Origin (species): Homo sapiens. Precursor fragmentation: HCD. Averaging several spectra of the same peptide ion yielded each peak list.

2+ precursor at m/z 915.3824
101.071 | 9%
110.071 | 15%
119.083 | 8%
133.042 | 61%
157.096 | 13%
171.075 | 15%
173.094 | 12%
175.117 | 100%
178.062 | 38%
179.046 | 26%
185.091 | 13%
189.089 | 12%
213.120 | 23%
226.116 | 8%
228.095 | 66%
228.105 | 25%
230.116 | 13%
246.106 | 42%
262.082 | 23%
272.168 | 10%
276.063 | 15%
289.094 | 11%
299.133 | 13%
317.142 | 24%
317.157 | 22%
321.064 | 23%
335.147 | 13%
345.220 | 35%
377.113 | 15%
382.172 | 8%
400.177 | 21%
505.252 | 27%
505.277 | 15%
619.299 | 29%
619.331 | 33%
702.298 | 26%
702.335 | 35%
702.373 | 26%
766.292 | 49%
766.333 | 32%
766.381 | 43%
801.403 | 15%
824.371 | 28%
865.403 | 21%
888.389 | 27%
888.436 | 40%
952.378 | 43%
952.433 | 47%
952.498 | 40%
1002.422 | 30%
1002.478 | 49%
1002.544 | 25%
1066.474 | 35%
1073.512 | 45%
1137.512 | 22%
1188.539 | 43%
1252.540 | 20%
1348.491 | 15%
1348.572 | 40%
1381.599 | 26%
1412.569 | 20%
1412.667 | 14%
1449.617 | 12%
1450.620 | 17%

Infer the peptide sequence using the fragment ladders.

Given a precursor m/z of 915.3824 and a charge of 2+, the neutral mass equals 1828.750 Da.

y ions in order from the C-terminus, measured from water plus a proton (19.018):
y1 175.117: +156.099 = R
y3 345.220: +170.103 = a gap that could be A + V, or G + L/I
y? 505.252: +160.032 = a gap that could be C + G
y? 619.299: +114.047 = N
y? 766.333: +147.034 = M(+15.99)
y? 865.403: +99.070 = V
y? 952.433: +87.030 = S
y? 1066.474: +114.041 = N
y? 1137.512: +71.038 = A
y? 1252.540: +115.028 = D
y? 1412.569: +160.029 = a gap that could be C + G
Gap between the last y ion and the whole peptide (MH+): 417.19 = an unread stretch

The b ladder begins at 1.007 (a proton) and is read from the N-terminus:
b2 189.089: +188.082 = a gap that could be G + M, or S + T
b3 246.106: +57.017 = G
b4 317.142: +71.036 = A

Between the cleavages of b 317.142 and y 1412.569, by the precursor mass: 101.05 = T

That gives [188.082]GAT[160.029]DANSVM[Oxidation]N[160.032][170.103]R; these steps do not settle the rest.

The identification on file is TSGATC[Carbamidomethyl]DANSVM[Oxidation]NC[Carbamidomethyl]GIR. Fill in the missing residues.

TS accounts for the 188.082 gap (calc. 188.080).
C[Carbamidomethyl] accounts for the 160.029 gap (calc. 160.031).
C[Carbamidomethyl] accounts for the 160.032 gap (calc. 160.031).
GI accounts for the 170.103 gap (calc. 170.106).
Calculated mass 1828.750 Da; observed 1828.750 Da.

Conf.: high, 99%
Peak assignments:
175.117 y1
228.095 b3-H2O
133.042 immonium C(cam)
1002.478 y9-CH4SO
952.433 y8
1073.512 y10-CH4SO
1188.539 y11-CH4SO
246.106 b3
888.436 y8-CH4SO
1348.572 y12-CH4SO
345.220 y3
702.335 y6-CH4SO
1066.474 y9
766.333 y6
619.299 y5
505.252 y4
317.142 b4
1137.512 y10
400.177 b5-H2O
865.403 y7
1252.540 y11
1412.569 y12
1450.620 y13-CH4SO iso1
801.403 y7-CH4SO
171.075 b2-H2O
377.113 int TC[Carbamidomethyl]D
299.133 b4-H2O
230.116 int GAT
1449.617 y13-CH4SO
189.089 b2